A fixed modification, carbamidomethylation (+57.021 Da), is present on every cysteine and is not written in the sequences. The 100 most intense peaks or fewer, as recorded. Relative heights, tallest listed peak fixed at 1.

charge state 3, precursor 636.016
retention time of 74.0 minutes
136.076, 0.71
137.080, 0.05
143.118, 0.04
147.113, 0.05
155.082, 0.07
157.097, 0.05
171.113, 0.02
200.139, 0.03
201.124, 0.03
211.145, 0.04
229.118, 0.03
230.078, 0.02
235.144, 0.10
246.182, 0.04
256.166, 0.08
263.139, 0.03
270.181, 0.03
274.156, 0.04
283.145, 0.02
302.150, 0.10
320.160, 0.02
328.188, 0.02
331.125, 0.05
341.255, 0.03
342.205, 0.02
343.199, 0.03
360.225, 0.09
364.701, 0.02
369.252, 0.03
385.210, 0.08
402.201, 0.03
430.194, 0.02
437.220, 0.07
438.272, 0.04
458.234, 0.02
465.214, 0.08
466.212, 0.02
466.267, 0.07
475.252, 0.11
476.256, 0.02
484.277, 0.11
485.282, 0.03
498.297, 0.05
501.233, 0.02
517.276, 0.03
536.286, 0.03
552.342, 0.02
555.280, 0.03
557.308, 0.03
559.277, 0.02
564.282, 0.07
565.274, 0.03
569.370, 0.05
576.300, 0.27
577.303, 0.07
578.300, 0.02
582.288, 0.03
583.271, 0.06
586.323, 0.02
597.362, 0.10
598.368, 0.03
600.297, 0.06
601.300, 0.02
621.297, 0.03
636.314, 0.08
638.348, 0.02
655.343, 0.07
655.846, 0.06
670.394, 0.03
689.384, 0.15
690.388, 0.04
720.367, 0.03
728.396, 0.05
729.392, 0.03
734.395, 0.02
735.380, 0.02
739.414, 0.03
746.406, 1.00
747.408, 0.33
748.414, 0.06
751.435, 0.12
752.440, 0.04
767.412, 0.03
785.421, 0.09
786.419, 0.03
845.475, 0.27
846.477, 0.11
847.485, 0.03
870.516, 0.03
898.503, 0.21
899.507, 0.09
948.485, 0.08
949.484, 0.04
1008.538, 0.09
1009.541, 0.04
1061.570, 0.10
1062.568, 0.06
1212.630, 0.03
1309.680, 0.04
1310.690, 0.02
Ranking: {"VGVLDIPGFYVGLTDNVK": "99%"}
Intensity explained: 84%
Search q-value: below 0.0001
Protein: Carboxy terminal-processing peptidase (GPY51_20545, A0A6L9JP89)
Protein positions: 361-378
Organism: Photorhabdus laumondii
Order not shown by the fragments: V1-G2
Marked peaks: 147.113 y1 | 246.182 y2 | 360.225 y3 | 475.252 y4 | 576.300 y5 | 689.384 y6 | 746.406 y7 | 845.475 y8 | 1008.538 y9 | 1212.630 y11 | 1309.680 y12 | 655.343 y12²⁺ | 157.097 b2 | 256.166 b3 | 369.252 b4 | 484.277 b5 | 597.362 b6 | 751.435 b8 | 898.503 b9 | 1061.570 b10 | 343.199 y3-NH3 | 559.277 y5-NH3 | 728.396 y7-H2O | 364.701 y7-H2O²⁺ | 466.267 b5-H2O | 341.255 a4 | 569.370 a6 | 870.516 a9 | 143.118 internal GL-CO | 155.082 internal PG | 171.113 internal GL | 201.124 internal LD-CO | 211.145 internal IP | 229.118 internal LD | 230.078 internal DN | 235.144 internal YV-CO | 263.139 internal YV | 270.181 internal GVL | 302.150 internal PGF | 320.160 internal YVG | 328.188 internal VLD | 331.125 internal TDN | 342.205 internal LDI | 385.210 internal GVLD | 430.194 internal TDNV | 465.214 internal PGFY | 564.282 internal PGFYV | 621.297 internal PGFYVG | 136.076 immonium Y | 137.080 immonium Y 13C | 466.212 internal PGFY 13C | 476.256 y4 13C | 485.282 b5 13C | 577.303 y5 13C | 578.300 y5 13C2 | 598.368 b6 13C | 655.846 y12²⁺ 13C | 690.388 y6 13C | 729.392 y7-H2O 13C | 747.408 y7 13C | 748.414 y7 13C2 | 752.440 b8 13C | 846.477 y8 13C | 847.485 y8 13C2 | 899.507 b9 13C | 1009.541 y9 13C | 1062.568 b10 13C | 1310.690 y12 13C

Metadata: The sample was sourced from Photorhabdus laumondii. The digestion used trypsin. Analysis was carried out on Q Exactive.